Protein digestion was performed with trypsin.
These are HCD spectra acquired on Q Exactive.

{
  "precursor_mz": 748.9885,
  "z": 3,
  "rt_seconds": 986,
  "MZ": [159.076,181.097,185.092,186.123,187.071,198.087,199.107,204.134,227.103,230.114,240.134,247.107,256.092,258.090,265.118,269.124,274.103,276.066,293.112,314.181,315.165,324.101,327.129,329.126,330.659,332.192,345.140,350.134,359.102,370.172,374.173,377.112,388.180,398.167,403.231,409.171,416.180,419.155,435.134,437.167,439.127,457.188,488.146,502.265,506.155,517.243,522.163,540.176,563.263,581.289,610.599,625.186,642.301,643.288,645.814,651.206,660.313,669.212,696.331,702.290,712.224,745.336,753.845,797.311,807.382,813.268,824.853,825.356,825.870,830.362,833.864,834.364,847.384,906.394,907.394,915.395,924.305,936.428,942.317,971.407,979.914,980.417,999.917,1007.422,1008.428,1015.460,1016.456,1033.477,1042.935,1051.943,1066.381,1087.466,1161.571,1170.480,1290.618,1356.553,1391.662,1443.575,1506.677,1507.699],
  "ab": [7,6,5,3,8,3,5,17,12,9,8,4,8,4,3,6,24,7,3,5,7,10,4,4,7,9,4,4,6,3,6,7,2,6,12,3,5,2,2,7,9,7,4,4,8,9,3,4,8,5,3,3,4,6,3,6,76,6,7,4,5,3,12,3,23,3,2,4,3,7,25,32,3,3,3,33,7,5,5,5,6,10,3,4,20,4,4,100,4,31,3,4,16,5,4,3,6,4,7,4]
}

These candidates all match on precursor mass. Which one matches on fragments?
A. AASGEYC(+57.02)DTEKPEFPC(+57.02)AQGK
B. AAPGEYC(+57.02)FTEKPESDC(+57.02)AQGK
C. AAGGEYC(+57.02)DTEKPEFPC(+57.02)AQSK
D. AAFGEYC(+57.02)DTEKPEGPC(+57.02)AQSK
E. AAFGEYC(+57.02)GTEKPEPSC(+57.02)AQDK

It is A, AASGEYC(+57.02)DTEKPEFPC(+57.02)AQGK.

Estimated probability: 0.99
Explained peaks: 159.076 = int AS; 186.123 = y(2)-H2O+; 187.071 = int GE; 199.107 = int PE-CO; 204.134 = y(2)+; 227.103 = int PE; 230.114 = b(3)+; 256.092 = int SGE-H2O; 258.090 = int PC(+57.02); 265.118 = int EY-CO; 269.124 = b(4)-H2O+; 274.103 = int SGE; 276.066 = int C(+57.02)D; 293.112 = int EY; 314.181 = y(3)-H2O+; 315.165 = y(3)-NH3+; 324.101 = int YC(+57.02); 329.126 = int PC(+57.02)A; 330.659 = y(6)++; 332.192 = y(3)+; 345.140 = int ASGE; 350.134 = int GEY; 359.102 = int C(+57.02)DT-H2O; 374.173 = int PEF; 377.112 = int C(+57.02)DT; 388.180 = a(5)+; 398.167 = b(5)-H2O+; 403.231 = y(4)+; 416.180 = b(5)+; 437.167 = int SGEY; 439.127 = int YC(+57.02)D; 457.188 = int PC(+57.02)AQ; 502.265 = int KPEF; 506.155 = int C(+57.02)DTE; 517.243 = y(9)++; 540.176 = int YC(+57.02)DT; 563.263 = y(5)+; 581.289 = y(10)++; 643.288 = y(6)-NH3+; 645.814 = y(11)++; 660.313 = y(6)+; 696.331 = y(12)++; 702.290 = int PEFPC(+57.02)A; 745.336 = y(13)-NH3++; 753.845 = y(13)++; 807.382 = y(7)+; 824.853 = y(14)-H2O++; 825.356 = y(14)-NH3++; 833.864 = y(14)++; 834.364 = y(14)++ isotope; 906.394 = y(15)-H2O++; 915.395 = y(15)++; 936.428 = y(8)+; 971.407 = y(16)-NH3++; 979.914 = y(16)++; 980.417 = y(16)++ isotope; 999.917 = y(17)-NH3++; 1008.428 = y(17)++; 1015.460 = y(9)-H2O+; 1016.456 = y(9)-NH3+; 1033.477 = y(9)+; 1042.935 = y(18)-H2O++; 1051.943 = y(18)++; 1066.381 = b(10)-H2O+; 1087.466 = y(19)++; 1161.571 = y(10)+; 1290.618 = y(11)+; 1391.662 = y(12)+; 1506.677 = y(13)+